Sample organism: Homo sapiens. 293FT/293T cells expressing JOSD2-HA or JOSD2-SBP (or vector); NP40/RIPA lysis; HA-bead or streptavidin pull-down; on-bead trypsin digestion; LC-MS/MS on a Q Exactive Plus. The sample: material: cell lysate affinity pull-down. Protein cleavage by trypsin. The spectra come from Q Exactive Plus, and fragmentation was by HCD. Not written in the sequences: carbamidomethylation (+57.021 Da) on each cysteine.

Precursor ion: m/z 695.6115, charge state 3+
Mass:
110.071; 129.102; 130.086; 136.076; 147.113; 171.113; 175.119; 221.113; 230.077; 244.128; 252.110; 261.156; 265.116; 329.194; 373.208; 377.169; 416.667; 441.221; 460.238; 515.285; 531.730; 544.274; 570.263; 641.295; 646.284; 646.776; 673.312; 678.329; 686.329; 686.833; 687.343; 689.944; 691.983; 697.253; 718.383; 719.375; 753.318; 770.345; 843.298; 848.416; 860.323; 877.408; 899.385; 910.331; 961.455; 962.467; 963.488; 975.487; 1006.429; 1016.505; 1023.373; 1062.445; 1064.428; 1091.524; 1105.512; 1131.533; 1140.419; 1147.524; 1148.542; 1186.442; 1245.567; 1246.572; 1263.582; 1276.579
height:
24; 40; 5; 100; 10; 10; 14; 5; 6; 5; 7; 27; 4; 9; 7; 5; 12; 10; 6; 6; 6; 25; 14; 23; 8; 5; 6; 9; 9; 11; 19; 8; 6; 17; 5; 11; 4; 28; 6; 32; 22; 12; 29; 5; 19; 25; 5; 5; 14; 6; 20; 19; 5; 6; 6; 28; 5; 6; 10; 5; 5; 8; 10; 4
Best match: DNSHNEYYYEEAEHER - very strong, 99%
Chemical formula: C88H117N25O35; Share of listed intensity explained: 43%; Cleavages seen: 10 of 15; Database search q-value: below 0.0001; Source protein: Vang-like protein 2 (VANGL2, Q9ULK5); Protein positions: 335-350; Measured neutral mass: 2083.813 Da; Residues the ladder does not order: D1-N2, S3-E6, H14-E15
Annotation: imm(H) at 110.071; imm(Y) at 136.076; y1 at 175.119; y3++ at 221.113; b2 at 230.077; HN internal at 252.110; y3 at 441.221; y8++ at 531.730; y4 at 570.263; y5 at 641.295; parent-NH3+++ at 689.944; b6 at 697.253; y6-NH3 at 753.318; y6 at 770.345; b7-NH3 at 843.298; b7 at 860.323; y7 at 899.385; b8 at 1023.373; y8 at 1062.445; b9 at 1186.442